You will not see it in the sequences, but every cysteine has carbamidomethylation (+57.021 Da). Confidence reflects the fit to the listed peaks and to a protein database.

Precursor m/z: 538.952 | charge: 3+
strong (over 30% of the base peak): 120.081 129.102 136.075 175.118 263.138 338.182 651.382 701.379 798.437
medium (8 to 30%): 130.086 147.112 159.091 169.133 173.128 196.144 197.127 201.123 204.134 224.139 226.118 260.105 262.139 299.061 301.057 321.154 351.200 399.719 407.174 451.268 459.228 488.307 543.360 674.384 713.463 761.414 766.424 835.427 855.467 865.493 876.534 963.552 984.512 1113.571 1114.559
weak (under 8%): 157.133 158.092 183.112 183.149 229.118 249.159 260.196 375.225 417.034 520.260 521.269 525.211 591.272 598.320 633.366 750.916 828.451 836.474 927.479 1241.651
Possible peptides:
1. QLMKEEGFLSLYR as its M+1 isotope	90%
Calculated mass: 1612.8283 Da; Intensity explained: 39%; Residues the ladder does not order: Q1-M3, K4-E5, G7-F8, L9-S10
Peak labels: 120.081 = immonium F; 651.382 = y(5); 136.075 = immonium Y; 175.118 = y(1); 338.182 = y(2); 451.268 = y(3); 321.154 = y(2)-NH3; 201.123 = int(LS); 855.467 = y(7); 224.139 = b(2)-H2O; 984.512 = y(8); 173.128 = int(LS-CO); 521.269 = y(4)-NH3; 1241.651 = y(10); 633.366 = y(5)-H2O; 183.112 = int(LS-H2O); 158.092 = y(1)-NH3

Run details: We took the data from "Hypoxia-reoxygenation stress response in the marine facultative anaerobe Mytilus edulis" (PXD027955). Species of origin: Mytilus edulis. Sample details: material: digestive gland mitochondria; extract: phosphoprotein enrichment; treatment: hypoxia-reoxygenation (10 min anoxia, 15 min reoxygenation). The enzyme used for digestion was trypsin. Analysis was carried out on Q Exactive.